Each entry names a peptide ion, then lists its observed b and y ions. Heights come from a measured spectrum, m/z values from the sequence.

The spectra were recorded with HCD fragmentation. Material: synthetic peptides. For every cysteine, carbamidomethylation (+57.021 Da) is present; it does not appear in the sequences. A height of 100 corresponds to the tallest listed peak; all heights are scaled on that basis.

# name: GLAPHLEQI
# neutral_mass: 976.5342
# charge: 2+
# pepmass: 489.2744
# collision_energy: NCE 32
No.;m/z (Th);rel. int. [%];ion
1;132.102;37;y1
2;171.113;100;b2
3;242.150;36;b3
4;260.160;6;y2
5;476.262;9;b5
6;502.287;3;y4
7;589.346;11;b6
8;639.346;25;y5
9;718.388;35;b7
10;736.399;42;y6
11;807.436;31;y7
12;846.447;29;b8

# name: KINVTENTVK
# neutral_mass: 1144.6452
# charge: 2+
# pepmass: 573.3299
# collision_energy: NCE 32
No.;m/z (Th);rel. int. [%];ion
1;147.113;35;y1
2;242.186;16;b2
3;246.181;12;y2
4;347.229;6;y3
5;356.229;6;b3
6;400.219;1;b7 2+
7;450.743;8;b8 2+
8;455.298;9;b4
9;461.272;14;y4
10;590.314;11;y5
11;685.388;7;b6
12;691.362;41;y6
13;790.430;22;y7
14;799.431;8;b7
15;900.479;16;b8
16;904.473;100;y8
17;999.547;10;b9
18;1017.557;41;y9

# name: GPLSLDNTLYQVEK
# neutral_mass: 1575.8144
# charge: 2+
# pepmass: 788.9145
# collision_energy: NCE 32
No.;m/z (Th);rel. int. [%];ion
1;147.113;11;y1
2;155.081;100;b2
3;268.166;23;b3
4;276.155;17;y2
5;355.198;20;b4
6;375.224;21;y3
7;468.282;4;b5
8;503.282;25;y4
9;583.309;4;b6
10;611.819;1;y10 2+
11;655.335;1;y11 2+
12;666.346;38;y5
13;697.352;1;b7
14;760.404;2;y13 2+
15;779.430;15;y6
16;798.399;2;b8
17;880.477;13;y7
18;911.483;2;b9
19;994.520;22;y8
20;1074.547;1;b10
21;1109.547;47;y9
22;1202.605;1;b11
23;1222.631;26;y10
24;1301.674;1;b12
25;1309.663;45;y11
26;1422.747;10;y12